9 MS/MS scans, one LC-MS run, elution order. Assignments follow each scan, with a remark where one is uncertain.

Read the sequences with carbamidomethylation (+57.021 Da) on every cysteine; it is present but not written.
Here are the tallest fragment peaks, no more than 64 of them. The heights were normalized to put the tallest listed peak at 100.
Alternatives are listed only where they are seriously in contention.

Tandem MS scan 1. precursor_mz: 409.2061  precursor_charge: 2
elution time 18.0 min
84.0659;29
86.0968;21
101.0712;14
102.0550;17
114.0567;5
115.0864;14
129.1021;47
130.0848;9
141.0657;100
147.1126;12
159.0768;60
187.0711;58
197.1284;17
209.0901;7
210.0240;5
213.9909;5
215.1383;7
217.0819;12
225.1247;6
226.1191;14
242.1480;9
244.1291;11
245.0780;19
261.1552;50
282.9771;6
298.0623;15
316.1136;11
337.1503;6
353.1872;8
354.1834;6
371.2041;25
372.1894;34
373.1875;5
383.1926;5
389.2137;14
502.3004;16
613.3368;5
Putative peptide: ADELQNK
Match probability: 99%
Peak assignments:
147.11,y1+
261.16,y2+
389.21,y3+
502.30,y4+
187.07,b2+
316.11,b3+
129.10,y1-H2O+
130.08,y1-NH3+
244.13,y2-NH3+
371.20,y3-H2O+
372.19,y3-NH3+
159.08,a2+
217.08,int DE-CO
242.15,int LQ
245.08,int DE
86.10,immonium L/I
101.07,immonium Q
102.06,immonium E

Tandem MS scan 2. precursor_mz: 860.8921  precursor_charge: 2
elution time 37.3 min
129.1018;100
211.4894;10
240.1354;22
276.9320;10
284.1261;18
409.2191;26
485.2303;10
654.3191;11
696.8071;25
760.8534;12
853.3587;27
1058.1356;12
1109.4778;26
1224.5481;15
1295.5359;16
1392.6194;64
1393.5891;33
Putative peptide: AEKPADQQAEEDYAR
Match probability: 90%
Peak assignments:
409.22,y3+
853.36,y7+
1109.48,y9+
1295.54,y11+
1392.62,y12+
696.81,y12++
760.85,y13++
284.13,int PAD

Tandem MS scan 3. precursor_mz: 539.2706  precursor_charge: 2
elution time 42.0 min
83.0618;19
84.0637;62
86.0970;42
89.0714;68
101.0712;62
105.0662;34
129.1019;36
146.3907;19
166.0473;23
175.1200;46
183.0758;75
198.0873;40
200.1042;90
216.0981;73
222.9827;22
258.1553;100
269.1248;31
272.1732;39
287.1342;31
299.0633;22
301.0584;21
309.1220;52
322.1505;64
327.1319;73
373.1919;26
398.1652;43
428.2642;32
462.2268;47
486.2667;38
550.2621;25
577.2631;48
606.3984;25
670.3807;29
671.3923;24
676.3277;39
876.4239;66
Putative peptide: QSQAILDM(ox)R
Match probability: 98%
Peak assignments:
175.12,y1+
322.15,y2+
550.26,y4+
216.10,b2+
258.16,y2-CH4SO+
486.27,y4-CH4SO+
198.09,b2-H2O+
327.13,b3-NH3+
398.17,b4-NH3+
101.07,a1+
269.12,int SQA-H2O
287.13,int SQA
86.10,immonium L/I

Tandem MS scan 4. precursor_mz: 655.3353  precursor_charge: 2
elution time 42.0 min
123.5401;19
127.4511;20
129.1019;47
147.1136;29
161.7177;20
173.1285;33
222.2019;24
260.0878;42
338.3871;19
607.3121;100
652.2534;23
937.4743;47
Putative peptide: GDSITTKPYAEK
Match probability: 90%
Peak assignments:
147.11,y1+
607.31,y5+
260.09,b3+
129.10,y1-H2O+

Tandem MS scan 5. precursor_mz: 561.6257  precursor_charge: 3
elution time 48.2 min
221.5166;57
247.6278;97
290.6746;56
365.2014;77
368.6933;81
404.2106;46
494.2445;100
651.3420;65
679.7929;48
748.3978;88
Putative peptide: RAHELEAGAPATQGFK
Match probability: 90%
Peak assignments:
651.34,y6+
748.40,y7+
365.20,b3+
494.24,b4+
247.63,b4++
368.69,b6++
404.21,b7++

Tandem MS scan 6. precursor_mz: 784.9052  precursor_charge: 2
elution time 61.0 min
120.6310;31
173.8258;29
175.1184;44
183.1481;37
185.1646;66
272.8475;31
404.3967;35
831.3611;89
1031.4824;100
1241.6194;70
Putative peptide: VIDPLSINQQGNDR
Match probability: 90%
Peak assignments:
175.12,y1+
831.36,y7+
1031.48,y9+
1241.62,y11+
185.16,a2+

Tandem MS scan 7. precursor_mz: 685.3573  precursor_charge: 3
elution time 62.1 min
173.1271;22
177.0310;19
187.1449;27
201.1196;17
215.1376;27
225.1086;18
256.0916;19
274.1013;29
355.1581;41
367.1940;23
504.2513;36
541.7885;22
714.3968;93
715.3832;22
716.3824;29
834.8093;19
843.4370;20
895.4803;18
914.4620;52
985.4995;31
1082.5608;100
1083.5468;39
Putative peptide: VGDTVTLATNPAAEPLHGYK
Match probability: 90%
Peak assignments:
367.19,y3+
504.25,y4+
714.40,y6+
843.44,y7+
914.46,y8+
985.50,y9+
1082.56,y10+
541.79,y10++
355.16,b4-H2O+
187.14,int TL-CO
215.14,int TL
256.09,int GDT-H2O
274.10,int GDT

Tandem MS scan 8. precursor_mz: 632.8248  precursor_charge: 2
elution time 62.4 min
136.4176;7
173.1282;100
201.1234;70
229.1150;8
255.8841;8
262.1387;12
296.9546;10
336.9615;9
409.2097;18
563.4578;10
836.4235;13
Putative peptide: TVVEAQDIFDK
Match probability: 90%
Peak assignments:
262.14,y2+
409.21,y3+
836.42,y7+
201.12,b2+
173.13,a2+

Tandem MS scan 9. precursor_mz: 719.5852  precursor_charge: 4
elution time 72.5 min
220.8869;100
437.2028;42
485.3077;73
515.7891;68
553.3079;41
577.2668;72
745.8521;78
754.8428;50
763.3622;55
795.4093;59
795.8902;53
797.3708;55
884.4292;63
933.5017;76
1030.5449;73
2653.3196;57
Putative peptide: ALRPDEDSLDATHSVYVDQWDWEK
Match probability: 60%
Other contenders: none of these (confidence 40%)
Peak assignments:
577.27,y4+
553.31,b5+
797.37,b7+
754.84,b14++
437.20,y6-H2O++
745.85,b14-H2O++

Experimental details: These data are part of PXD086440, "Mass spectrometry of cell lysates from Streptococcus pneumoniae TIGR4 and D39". Species in the dataset: Streptococcus pneumoniae TIGR4 and Streptococcus pneumoniae D39. Filtered lysates separated on Superdex 75 SEC; fractions 4-5 concentrated (10 kDa cutoff), run on 12% SDS-PAGE, Coomassie-stained bands excised and trypsin-digested; LC-MS/MS on Q Exactive HF. Peptides were produced with trypsin as the protease. Acquisition was done on Q Exactive HF.